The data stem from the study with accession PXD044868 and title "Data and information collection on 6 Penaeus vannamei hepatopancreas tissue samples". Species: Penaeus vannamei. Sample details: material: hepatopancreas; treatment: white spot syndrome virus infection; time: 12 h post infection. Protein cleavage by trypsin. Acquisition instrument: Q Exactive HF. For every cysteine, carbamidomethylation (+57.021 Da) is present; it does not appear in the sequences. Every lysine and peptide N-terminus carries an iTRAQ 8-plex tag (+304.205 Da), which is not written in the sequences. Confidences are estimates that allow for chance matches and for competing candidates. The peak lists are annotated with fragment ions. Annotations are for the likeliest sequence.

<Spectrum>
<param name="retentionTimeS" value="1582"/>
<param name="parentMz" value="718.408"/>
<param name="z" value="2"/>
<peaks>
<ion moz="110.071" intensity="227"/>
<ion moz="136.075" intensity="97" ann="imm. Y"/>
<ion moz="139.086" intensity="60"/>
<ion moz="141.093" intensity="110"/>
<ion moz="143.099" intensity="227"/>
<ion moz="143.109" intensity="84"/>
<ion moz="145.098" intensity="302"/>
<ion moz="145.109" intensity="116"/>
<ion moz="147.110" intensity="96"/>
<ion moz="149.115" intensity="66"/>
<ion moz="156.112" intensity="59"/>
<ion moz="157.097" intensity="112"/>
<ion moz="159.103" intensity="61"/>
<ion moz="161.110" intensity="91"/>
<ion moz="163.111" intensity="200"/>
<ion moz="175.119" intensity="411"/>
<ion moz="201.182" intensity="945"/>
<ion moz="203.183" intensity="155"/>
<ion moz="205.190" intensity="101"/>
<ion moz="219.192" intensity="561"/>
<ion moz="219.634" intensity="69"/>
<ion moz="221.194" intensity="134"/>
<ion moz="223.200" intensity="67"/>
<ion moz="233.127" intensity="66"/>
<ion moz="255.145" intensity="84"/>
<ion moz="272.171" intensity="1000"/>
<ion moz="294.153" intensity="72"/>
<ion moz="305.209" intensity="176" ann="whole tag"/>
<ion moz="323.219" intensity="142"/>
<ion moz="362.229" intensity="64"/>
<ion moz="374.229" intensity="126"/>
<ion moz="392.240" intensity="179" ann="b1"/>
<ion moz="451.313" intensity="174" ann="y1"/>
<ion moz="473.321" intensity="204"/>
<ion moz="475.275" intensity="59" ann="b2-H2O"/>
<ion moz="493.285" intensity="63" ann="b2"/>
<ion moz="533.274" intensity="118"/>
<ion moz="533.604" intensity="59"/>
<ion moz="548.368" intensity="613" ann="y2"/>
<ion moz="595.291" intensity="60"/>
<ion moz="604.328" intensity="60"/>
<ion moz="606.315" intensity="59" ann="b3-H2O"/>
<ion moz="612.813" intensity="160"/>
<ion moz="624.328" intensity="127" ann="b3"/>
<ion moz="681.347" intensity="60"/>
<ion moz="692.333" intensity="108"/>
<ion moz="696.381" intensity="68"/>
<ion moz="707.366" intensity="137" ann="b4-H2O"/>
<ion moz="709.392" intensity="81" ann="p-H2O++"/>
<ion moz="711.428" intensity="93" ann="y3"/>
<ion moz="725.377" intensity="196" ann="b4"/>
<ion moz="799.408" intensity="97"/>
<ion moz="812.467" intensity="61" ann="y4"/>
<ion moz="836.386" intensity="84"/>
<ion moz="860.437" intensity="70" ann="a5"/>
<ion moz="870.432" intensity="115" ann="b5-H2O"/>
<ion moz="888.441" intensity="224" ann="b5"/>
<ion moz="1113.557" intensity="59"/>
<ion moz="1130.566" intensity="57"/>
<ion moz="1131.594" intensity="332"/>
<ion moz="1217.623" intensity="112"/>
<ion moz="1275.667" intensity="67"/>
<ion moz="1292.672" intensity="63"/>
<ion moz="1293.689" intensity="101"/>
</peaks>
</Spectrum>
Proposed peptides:
* STMTYPK, 0.99
Molecular formula: C50[13C]14H106N14[15N]2O18S
Calculated mass: 1434.8002 Da
Bonds covered: 6 of 6
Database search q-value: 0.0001
Taxon: Penaeus vannamei
Neutral mass: 1434.801 Da
Peptide ends: one end was not made by the enzyme
Order not fixed by the main ion series: none